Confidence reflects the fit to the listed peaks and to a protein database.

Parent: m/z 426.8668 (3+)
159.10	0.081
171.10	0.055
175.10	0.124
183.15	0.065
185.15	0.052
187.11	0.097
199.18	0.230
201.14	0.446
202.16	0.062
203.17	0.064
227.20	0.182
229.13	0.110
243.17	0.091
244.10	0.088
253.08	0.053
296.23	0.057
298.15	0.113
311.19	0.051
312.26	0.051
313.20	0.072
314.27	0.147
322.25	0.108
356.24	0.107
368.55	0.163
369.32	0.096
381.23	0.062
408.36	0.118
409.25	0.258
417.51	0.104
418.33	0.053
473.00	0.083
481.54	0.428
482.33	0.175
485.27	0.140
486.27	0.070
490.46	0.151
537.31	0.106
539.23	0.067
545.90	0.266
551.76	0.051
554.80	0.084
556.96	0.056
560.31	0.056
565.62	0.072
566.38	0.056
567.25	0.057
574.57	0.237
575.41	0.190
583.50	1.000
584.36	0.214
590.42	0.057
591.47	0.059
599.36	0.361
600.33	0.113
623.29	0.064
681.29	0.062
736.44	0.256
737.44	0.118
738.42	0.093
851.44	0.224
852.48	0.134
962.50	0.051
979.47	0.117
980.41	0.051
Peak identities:
- y1, 175.10
- y2, 322.25
- y3, 485.27
- y3++, 243.17
- y4, 599.36
- y5, 736.44
- y6, 851.44
- y7, 979.47
- y7++, 490.46
- y8++, 554.80
- y9++, 583.50
- b2, 171.10
- y7-H2O++, 481.54
- y8-H2O++, 545.90
- y4 iso1, 600.33
- y5 iso1, 737.44
- y6 iso1, 852.48
- y7 iso1, 980.41
Rank 1: LGEQDHNYFR
Confidence: 99%
Other candidates: n/a
Modifications: none; Elemental formula: C56H79N17O18; Share of listed intensity explained: 44%; Cleavages seen: 9 of 9

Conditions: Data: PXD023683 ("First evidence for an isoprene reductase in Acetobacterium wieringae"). Sample conditions: organism: enrichment culture (Acetobacterium wieringae and Comamonas sp.); material: cells; medium: H2/bicarbonate minimal medium; treatment: isoprene; time: 10 days. Enzyme: trypsin. These are HCD spectra acquired on Orbitrap Fusion Lumos. The fragment scans are low resolution (about ±0.5 m/z).